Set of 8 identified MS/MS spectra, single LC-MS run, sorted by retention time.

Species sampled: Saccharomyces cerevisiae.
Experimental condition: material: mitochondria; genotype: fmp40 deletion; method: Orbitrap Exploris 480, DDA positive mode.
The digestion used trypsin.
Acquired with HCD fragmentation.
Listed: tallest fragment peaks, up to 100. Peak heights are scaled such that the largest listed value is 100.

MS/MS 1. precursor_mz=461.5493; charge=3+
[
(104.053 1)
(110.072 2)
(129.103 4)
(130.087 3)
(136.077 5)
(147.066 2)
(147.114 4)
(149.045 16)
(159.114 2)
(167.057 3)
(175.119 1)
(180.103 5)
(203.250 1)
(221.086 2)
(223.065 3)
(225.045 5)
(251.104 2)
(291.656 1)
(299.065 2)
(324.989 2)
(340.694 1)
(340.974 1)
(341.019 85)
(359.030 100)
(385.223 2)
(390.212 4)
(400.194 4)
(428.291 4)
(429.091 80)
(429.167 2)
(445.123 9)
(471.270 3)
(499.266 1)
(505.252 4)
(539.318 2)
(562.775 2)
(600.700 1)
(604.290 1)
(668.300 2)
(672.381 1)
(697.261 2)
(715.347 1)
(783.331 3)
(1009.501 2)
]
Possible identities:
1. RENVTDYDSQR [0.90]
Calculated monoisotopic mass: 1381.6222 Da
Bonds covered: 6 of 10
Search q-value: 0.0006
Assigned peaks: immonium Y (136.077), y1 (175.119), b5-H2O 2+ (291.656), y3 (390.212), b3 (400.194), a4 (471.270), b4 (499.266), y5 (668.300), b6 (715.347), y6 (783.331)

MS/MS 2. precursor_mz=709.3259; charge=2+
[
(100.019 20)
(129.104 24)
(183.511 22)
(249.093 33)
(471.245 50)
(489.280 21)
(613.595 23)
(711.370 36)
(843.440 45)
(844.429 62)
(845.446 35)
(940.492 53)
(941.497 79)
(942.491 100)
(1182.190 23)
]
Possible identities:
1. M(+15.99)TDNPPQEGLSGR [0.90]
Calculated monoisotopic mass: 1416.6303 Da
Bonds covered: 4 of 12
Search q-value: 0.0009
Assigned peaks: b2 (249.093), y5 (489.280), y8 (843.440), y9 (940.492)

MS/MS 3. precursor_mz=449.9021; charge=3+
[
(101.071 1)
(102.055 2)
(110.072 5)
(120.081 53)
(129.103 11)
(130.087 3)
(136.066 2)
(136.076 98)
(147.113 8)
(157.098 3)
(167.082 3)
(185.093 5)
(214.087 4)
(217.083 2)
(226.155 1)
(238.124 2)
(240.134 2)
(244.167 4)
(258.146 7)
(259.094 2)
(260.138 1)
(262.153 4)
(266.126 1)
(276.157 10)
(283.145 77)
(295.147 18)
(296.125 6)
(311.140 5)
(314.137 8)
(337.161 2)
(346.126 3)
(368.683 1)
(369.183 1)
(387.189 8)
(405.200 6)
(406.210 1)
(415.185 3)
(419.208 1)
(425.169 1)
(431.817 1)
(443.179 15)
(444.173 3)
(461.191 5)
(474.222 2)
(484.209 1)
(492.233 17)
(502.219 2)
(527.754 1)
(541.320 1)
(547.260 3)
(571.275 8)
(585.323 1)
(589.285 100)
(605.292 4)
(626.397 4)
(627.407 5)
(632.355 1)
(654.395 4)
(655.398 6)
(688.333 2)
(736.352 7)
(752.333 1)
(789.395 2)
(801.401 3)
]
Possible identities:
1. FRDQIEHQFK [0.90]
Calculated monoisotopic mass: 1346.6731 Da
Bonds covered: 6 of 9
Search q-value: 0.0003
Assigned peaks: immonium Q (101.071), immonium E (102.055), immonium H (110.072), immonium F (120.081), y1-H2O (129.103), y1-NH3 (130.087), y1 (147.113), b3 (419.208), b8 2+ (527.754), b4 (547.260), y5 (688.333), b6 (789.395)
Likely interfering peptide: YFPSEEK/2 at m/z 450.21, with y2 (276.157), b2 (311.140), y3 (405.200), y4 (492.233), y5 (589.285), y6 (736.352)

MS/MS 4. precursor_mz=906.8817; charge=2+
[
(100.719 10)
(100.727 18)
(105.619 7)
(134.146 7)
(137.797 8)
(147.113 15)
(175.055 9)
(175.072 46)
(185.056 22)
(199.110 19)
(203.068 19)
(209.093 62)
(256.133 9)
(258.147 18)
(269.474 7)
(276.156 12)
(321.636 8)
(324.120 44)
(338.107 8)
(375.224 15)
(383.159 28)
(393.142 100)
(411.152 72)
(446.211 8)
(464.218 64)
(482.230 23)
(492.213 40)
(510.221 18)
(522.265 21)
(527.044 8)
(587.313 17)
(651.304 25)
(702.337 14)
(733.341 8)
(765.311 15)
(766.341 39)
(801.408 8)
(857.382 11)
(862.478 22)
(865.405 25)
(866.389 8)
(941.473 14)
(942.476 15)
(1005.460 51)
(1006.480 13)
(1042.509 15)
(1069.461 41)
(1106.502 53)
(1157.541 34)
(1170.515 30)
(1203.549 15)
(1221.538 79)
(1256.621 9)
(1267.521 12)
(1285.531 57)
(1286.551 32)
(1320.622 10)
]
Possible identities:
1. EPDSVDTGM(+15.99)VDEM(+15.99)VEK [0.99]
Calculated monoisotopic mass: 1811.7441 Da
Bonds covered: 10 of 15
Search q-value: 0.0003
Assigned peaks: y1 (147.113), a2 (199.110), b2-H2O (209.093), y2-H2O (258.147), y2 (276.156), b3-H2O (324.120), y3 (375.224), b4-H2O (411.152), b5-H2O (510.221), y4 (522.265), y5 (651.304), y6-CH4SO (702.337), y6 (766.341), y7-CH4SO (801.408), y7 (865.405), y9-CH4SO (1005.460), y9 (1069.461), y10-CH4SO (1106.502), y10 (1170.515), y11-CH4SO (1221.538), y11-H2O (1267.521), y11 (1285.531)

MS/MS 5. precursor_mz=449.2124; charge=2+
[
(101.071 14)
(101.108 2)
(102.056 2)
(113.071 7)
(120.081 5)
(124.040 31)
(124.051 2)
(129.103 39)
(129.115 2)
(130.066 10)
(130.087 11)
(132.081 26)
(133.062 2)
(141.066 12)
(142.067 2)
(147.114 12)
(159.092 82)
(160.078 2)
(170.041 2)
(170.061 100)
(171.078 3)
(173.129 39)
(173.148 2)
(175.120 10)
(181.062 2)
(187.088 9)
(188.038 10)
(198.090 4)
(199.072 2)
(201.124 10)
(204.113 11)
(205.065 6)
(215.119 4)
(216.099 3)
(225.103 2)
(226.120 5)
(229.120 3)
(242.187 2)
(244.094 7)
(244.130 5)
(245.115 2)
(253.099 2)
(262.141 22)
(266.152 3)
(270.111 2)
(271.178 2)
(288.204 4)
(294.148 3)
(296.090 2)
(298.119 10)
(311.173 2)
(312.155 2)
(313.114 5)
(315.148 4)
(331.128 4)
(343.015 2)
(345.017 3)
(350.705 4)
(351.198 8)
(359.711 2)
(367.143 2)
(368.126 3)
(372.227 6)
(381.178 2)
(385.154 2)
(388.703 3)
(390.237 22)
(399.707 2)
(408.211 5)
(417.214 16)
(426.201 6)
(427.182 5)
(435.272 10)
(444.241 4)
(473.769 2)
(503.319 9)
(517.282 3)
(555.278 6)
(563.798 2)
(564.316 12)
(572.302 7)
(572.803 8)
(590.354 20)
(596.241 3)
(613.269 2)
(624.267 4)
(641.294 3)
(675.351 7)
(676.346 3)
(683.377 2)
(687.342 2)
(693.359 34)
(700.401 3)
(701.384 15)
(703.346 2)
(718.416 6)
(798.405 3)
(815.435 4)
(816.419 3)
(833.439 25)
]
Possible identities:
1. GM(+15.99)EEFLR [0.90]
Calculated monoisotopic mass: 896.4062 Da
Bonds covered: 5 of 6
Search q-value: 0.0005
Assigned peaks: immonium E (102.056), immonium F (120.081), immonium R (129.115), b2-CH4SO (141.066), y1 (175.120), b2 (205.065), b3-CH4SO (270.111), y2-NH3 (271.178), y2 (288.204), prec-CH4SO 2+ (417.214), y3 (435.272), y4 (564.316), y5-H2O (675.351), y5 (693.359)
Likely interfering peptide: WQSLDQSIKDK/3 at m/z 449.90, with y1 (147.114), y2 (262.141), b2 (315.148), y3 (390.237), y4 (503.319), y5 (590.354), y6 (718.416), y7 (833.439)

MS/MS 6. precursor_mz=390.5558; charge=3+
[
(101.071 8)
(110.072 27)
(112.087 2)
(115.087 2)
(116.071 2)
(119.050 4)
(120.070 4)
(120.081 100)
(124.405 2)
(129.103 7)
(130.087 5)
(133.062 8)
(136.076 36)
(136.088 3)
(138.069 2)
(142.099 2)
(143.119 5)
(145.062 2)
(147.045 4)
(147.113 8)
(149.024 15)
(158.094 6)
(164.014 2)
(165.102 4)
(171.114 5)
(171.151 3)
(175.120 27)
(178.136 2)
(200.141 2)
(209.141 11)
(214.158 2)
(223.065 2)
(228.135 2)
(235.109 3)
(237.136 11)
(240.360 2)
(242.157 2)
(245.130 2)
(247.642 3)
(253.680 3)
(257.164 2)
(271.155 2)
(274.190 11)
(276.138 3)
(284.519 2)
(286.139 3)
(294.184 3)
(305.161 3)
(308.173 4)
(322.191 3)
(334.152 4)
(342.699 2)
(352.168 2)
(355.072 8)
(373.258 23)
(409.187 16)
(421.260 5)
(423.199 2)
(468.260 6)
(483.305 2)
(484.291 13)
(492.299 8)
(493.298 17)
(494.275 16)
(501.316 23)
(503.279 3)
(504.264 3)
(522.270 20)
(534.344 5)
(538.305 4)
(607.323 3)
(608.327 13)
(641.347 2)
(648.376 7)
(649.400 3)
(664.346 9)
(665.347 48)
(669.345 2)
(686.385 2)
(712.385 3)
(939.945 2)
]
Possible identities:
1. HVDGIFQVVR [0.99]
Calculated monoisotopic mass: 1168.6353 Da
Bonds covered: 8 of 9
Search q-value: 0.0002
Assigned peaks: immonium Q (101.071), immonium H (110.072), immonium R-NH3 (112.087), immonium F (120.081), int(GI-CO) (143.119), y1-NH3 (158.094), int(GI) (171.114), y1 (175.120), int(QV-CO) (200.141), a2 (209.141), int(QV) (228.135), b2 (237.136), y2-NH3 (257.164), y2 (274.190), int(FQ) (276.138), int(DGI) (286.139), b3-H2O (334.152), b3 (352.168), y3 (373.258), b4 (409.187), y4-H2O (483.305), y4-NH3 (484.291), a5 (494.275), y4 (501.316), b5-H2O (504.264), b5 (522.270), a6 (641.347), b6 (669.345)

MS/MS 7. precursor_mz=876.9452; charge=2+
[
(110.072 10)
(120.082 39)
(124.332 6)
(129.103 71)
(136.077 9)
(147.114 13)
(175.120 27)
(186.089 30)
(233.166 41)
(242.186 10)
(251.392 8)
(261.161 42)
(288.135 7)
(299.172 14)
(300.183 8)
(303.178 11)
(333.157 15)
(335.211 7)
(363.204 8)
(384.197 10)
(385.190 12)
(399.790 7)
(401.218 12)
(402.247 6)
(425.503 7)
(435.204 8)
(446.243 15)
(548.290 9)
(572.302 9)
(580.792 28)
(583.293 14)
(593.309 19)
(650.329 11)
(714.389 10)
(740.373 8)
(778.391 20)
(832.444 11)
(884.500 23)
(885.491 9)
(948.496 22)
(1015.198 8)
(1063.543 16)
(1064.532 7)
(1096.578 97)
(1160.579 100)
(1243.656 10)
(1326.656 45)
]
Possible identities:
1. FLANFPDGLQTM(+15.99)VGAR [0.99]
Calculated monoisotopic mass: 1751.8665 Da
Bonds covered: 9 of 15
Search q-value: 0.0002
Assigned peaks: immonium F (120.082), y1 (175.120), int(AN) (186.089), a2 (233.166), b2 (261.161), int(LAN) (299.172), y3 (303.178), int(ANF) (333.157), y4 (402.247), b4 (446.243), y11 2+ (580.792), b5 (593.309), y6 (650.329), y7-CH4SO (714.389), y7 (778.391), y9-CH4SO (884.500), y9 (948.496), y11-CH4SO (1096.578), y11 (1160.579)

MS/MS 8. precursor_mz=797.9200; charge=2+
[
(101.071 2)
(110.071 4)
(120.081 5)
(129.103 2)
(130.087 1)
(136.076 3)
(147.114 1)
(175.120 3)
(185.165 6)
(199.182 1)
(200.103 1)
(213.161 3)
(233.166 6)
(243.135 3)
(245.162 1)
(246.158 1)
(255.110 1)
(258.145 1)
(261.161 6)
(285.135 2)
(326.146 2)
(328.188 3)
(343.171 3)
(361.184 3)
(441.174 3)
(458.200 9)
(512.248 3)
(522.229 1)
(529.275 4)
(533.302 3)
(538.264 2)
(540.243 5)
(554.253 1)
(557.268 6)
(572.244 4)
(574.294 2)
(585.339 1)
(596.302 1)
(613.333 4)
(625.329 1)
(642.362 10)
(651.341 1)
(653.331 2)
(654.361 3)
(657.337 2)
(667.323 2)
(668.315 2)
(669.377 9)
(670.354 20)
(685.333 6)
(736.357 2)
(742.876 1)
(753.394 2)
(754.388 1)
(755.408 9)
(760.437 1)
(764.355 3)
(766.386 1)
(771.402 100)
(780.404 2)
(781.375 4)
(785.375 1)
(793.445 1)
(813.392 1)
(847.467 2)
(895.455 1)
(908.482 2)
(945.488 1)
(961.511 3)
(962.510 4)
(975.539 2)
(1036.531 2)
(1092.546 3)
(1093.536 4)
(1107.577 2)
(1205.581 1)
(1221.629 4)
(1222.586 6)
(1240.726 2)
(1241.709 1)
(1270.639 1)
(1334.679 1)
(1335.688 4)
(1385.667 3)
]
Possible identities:
1. FLIEMNSNISSIAR [0.90]
Calculated monoisotopic mass: 1593.8185 Da
Bonds covered: 8 of 13
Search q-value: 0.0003
Assigned peaks: immonium F (120.081), y1 (175.120), a2 (233.166), y2 (246.158), b2 (261.161), y5 (533.302), y10-NH3 2+ (538.264), y7 (760.437), y8 (847.467), y9 (961.511), y10 (1092.546), y12 (1334.679)